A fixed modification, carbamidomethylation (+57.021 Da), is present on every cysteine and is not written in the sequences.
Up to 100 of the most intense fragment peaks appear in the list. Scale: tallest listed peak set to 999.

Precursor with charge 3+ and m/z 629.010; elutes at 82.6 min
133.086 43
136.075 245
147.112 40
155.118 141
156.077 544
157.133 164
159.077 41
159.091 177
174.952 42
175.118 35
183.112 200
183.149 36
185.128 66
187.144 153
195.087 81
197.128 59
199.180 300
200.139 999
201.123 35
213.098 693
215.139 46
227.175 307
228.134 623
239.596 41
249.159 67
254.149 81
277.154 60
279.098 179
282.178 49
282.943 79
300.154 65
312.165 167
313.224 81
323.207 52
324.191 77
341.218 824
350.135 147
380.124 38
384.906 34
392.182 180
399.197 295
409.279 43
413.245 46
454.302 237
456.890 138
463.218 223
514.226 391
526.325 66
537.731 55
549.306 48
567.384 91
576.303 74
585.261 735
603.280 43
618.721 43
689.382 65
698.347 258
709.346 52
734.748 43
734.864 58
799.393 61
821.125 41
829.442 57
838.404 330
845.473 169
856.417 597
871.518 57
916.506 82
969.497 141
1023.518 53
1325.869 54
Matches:
* NLLILYDAIGTLADSVGH (90%)
Modified residues: none; Elemental formula: C85H137N21O27; Monoisotopic mass: 1883.9993 Da; Intensity explained: 83%; Bonds covered: 15 of 17; Order not fixed by the main ion series: N1-L2, Y6-D7
Annotation:
136.075,imm Y
156.077,y1
157.133,internal AI-CO
159.077,internal GT
185.128,internal AI
187.144,internal TL-CO
195.087,y2-H2O
197.128,internal TL-H2O
199.180,internal LL-CO
200.139,a2
213.098,y2
215.139,internal TL
227.175,internal LL
228.134,b2
249.159,internal LY-CO
277.154,internal LY
279.098,internal YD
300.154,internal DAI
312.165,y3
313.224,a3
323.207,b3-H2O
324.191,b3-NH3
341.218,b3
350.135,internal YDA
392.182,internal LYD
399.197,y4
454.302,b4
463.218,internal LYDA
514.226,y5
567.384,b5
585.261,y6
698.347,y7
799.393,y8
829.442,y16++
838.404,y9-H2O
845.473,b7
856.417,y9
916.506,b8
969.497,y10

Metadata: Sample species: Homo sapiens. Steady-state SILAC comparison of autophagy-deficient (Atg5 knockout) and wild-type primary human fibroblasts. Heavy-labeled wild-type cells with vector were mixed 1:1 with unlabeled Atg5-/- cells from quiescent cultures, then fractionated and analyzed by LC-MS/MS. Recorded for this sample: run type: fraction series; material: primary fibroblasts, quiescent; genotype: mixed 1:1: Atg5 knockout and wild type with vector; method: SILAC 13C6 Arg/Lys heavy (wild type) vs light (Atg5-/-), high-pH fractionation, Q Exactive; silac mix: heavy wild type plus vector, light Atg5-/-; fraction: fraction 7. Fragmentation: HCD.